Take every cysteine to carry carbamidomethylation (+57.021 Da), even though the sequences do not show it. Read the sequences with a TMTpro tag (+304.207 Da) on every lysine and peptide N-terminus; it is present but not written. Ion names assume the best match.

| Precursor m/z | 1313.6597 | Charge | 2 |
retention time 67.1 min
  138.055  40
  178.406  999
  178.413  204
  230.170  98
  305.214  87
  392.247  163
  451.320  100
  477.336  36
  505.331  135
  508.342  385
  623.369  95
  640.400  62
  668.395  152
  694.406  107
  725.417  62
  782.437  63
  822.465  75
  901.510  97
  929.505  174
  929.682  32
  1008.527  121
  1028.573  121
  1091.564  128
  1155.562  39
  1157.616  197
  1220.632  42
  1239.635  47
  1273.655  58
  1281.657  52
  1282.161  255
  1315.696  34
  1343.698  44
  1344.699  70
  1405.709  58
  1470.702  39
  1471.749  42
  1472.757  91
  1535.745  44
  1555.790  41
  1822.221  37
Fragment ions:
| m/z | ion |
|---|---|
| 451.320 | y1 |
| 508.342 | y2 |
| 623.369 | y3 |
| 694.406 | y4 |
| 822.465 | y5 |
| 1008.527 | y7 |
| 1155.562 | y8 |
| 392.247 | b1 |
| 505.331 | b2 |
| 668.395 | b3 |
| 725.417 | b4 |
| 782.437 | b5 |
| 929.505 | b6 |
| 1028.573 | b7 |
| 1157.616 | b8 |
| 1343.698 | b9 |
| 1471.749 | b10 |
| 1091.564 | y8-CH4SO |
| 1405.709 | y10-CH4SO |
| 477.336 | a2 |
| 640.400 | a3 |
| 901.510 | a6 |
| 1315.696 | a9 |
| 1281.657 | parent-CH4SO++ |
| 305.214 | whole tag |
| 1344.699 | b9 M+1 |
Peptide call: SLYGGFVEWQM[+15.9949]GEQADGK (confidence 99%)
Elemental formula: C105[13C]14H178N24[15N]4O36S; Monoisotopic mass: 2625.3030 Da; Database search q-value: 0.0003; Taxon: Homo sapiens; Observed mass: 2625.305 Da; Order not fixed by the main ion series: G12-E13

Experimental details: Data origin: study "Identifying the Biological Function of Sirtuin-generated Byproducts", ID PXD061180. Organism: Homo sapiens. Peptides were generated by digestion with trypsin. Recorded with HCD fragmentation (instrument: Orbitrap Fusion Lumos).